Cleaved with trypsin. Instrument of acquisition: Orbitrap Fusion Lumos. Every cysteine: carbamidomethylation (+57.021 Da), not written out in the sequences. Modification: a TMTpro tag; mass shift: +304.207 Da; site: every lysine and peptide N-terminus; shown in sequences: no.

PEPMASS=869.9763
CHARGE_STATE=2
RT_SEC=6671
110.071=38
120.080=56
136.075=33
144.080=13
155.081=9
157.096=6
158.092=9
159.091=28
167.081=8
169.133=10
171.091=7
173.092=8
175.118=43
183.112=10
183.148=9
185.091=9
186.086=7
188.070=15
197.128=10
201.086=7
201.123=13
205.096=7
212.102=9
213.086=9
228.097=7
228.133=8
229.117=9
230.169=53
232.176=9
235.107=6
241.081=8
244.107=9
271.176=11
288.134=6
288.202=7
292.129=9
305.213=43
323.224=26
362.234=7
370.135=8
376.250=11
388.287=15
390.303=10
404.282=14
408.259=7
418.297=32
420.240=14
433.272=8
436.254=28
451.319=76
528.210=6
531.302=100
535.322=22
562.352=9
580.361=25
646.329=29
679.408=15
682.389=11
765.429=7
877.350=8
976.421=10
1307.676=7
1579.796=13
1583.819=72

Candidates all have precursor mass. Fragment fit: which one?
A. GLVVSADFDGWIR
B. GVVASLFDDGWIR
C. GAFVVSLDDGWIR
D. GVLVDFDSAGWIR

Answer: C
The b and y ion matches total 5 for A, 5 for B, 7 for C and 4 for D.

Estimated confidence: high, 99%
Matched peaks: 120.080 = immonium F; 158.092 = y1-17; 159.091 = immonium W; 175.118 = y1; 271.176 = y2-17; 288.202 = y2; 305.213 = cleaved tag; 362.234 = b1; 433.272 = b2; 531.302 = y4; 646.329 = y5; 679.408 = b4